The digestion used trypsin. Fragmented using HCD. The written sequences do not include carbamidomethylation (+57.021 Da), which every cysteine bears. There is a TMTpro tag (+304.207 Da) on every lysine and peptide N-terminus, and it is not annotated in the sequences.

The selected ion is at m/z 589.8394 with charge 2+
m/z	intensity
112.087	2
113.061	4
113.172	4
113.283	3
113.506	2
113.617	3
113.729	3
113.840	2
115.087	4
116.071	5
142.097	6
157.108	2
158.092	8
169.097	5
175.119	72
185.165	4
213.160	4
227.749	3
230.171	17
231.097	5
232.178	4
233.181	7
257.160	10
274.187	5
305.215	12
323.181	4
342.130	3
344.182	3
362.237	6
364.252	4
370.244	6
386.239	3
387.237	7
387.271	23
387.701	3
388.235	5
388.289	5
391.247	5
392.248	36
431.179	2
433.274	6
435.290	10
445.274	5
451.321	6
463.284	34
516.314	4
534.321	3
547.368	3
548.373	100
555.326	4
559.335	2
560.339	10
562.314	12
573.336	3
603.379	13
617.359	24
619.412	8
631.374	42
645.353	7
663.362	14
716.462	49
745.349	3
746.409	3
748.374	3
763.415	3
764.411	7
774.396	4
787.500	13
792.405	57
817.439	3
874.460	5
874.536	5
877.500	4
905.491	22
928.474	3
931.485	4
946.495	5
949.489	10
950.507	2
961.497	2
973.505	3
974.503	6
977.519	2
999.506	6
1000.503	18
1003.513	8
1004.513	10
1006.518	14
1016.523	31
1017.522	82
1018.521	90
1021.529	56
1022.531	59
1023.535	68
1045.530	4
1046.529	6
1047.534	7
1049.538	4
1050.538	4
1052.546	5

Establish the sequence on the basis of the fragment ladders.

At charge 2+, a precursor m/z of 589.8394 gives a neutral mass of 1177.664 Da.

Series: y; read from: C-terminus; start: water plus a proton (19.018):
y1 175.119: +156.101 = R
y2 274.187: +99.068 = V
y3 387.271: +113.084 = L/I
y4 516.314: +129.043 = E
y5 617.359: +101.045 = T
y6 746.409: +129.050 = E
y7 817.439: +71.030 = A
What is left from the last y ion to MH+: 361.23 = G with the terminal +304.21

Here is the b series, read from the N-terminus and starting from a proton (1.007):
b1 362.237: +361.230 = G with the terminal +304.21
b2 433.274: +71.037 = A
b3 562.314: +129.040 = E
b4 663.362: +101.048 = T
b5 792.405: +129.043 = E
b6 905.491: +113.086 = L/I
The whole peptide (MH+ - H2O) lies 255.17 above the last b ion, matching a gap (could be R + V, in either order)

The match is GAETELVR (calculated mass 1177.663 Da). These steps cannot tell L from I.

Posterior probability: 0.99
Peak assignments:
112.087  imm R-NH3
157.108  y1-H2O
158.092  y1-NH3
175.119  y1
257.160  y2-NH3
274.187  y2
305.215  intact tag
344.182  TEL internal
362.237  b1
370.244  y3-NH3
387.271  y3
431.179  AETE internal
433.274  b2
516.314  y4
534.321  a3
562.314  b3
617.359  y5
645.353  b4-H2O
663.362  b4
746.409  y6
764.411  a5
774.396  b5-H2O
792.405  b5
817.439  y7
905.491  b6